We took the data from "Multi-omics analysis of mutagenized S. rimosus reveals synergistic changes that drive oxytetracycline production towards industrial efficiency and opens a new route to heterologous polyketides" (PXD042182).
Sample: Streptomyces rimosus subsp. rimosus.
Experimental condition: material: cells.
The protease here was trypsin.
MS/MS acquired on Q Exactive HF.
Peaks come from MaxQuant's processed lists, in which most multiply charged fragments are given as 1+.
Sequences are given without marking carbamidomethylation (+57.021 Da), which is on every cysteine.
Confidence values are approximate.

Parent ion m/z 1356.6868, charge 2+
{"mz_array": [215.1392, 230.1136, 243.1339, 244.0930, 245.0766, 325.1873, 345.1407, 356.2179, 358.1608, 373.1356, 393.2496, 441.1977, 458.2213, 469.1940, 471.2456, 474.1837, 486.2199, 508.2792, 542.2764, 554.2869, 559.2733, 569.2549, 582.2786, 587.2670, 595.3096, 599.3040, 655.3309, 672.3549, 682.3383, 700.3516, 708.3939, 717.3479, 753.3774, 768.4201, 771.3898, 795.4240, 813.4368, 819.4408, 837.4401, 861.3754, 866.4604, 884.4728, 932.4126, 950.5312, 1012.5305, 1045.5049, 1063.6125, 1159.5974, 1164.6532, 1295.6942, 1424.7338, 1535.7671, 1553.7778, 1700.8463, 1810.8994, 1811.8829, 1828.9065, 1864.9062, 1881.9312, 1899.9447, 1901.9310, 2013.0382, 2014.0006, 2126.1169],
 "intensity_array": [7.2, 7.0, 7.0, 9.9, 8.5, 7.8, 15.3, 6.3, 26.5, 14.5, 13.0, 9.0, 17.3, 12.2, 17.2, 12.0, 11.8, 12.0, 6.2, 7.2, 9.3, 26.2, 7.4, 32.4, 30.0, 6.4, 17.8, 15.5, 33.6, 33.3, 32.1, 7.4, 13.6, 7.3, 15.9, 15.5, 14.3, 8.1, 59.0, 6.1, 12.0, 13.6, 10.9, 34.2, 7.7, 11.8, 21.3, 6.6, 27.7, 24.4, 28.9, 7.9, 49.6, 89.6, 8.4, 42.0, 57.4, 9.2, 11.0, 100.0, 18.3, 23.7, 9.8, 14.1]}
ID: LTQDELLAQFEEMTLIELSDFVK - near certain
PTMs: none; Calculated mass: 2711.3616 Da; Mass error: -0.9 ppm; Bonds covered: 17 of 22; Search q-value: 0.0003; Protein's organism: Streptomyces rimosus; Precursor neutral mass: 2711.359 Da; Order taken from the database: L1-T2, Q3-D4, F21-K23
Peak annotations:
* 393.25 = y3
* 508.28 = y4
* 595.31 = y5
* 708.39 = y6
* 837.44 = y7
* 1063.61 = y9
* 1164.65 = y10
* 1295.69 = y11
* 1424.73 = y12
* 1553.78 = y13
* 1700.85 = y14
* 1828.91 = y15
* 1899.94 = y16
* 2013.04 = y17
* 2126.12 = y18
* 215.14 = b2
* 458.22 = b4
* 587.27 = b5
* 700.35 = b6
* 813.44 = b7
* 884.47 = b8
* 1012.53 = b9
* 1159.60 = b10
* 1535.77 = y13-18
* 1810.90 = y15-18
* 1811.88 = y15-17
* 1881.93 = y16-18
* 325.19 = b3-18
* 441.20 = b4-17
* 569.25 = b5-18
* 682.34 = b6-18
* 795.42 = b7-18
* 866.46 = b8-18
* 559.27 = a5
* 672.35 = a6
* 230.11 = internal TQ
* 243.13 = internal EL
* 244.09 = internal QD
* 245.08 = internal DE
* 345.14 = internal TQD
* 356.22 = internal ELL
* 358.16 = internal DEL
* 373.14 = internal QDE
* 471.25 = internal DELL
* 474.18 = internal TQDE
* 486.22 = internal QDEL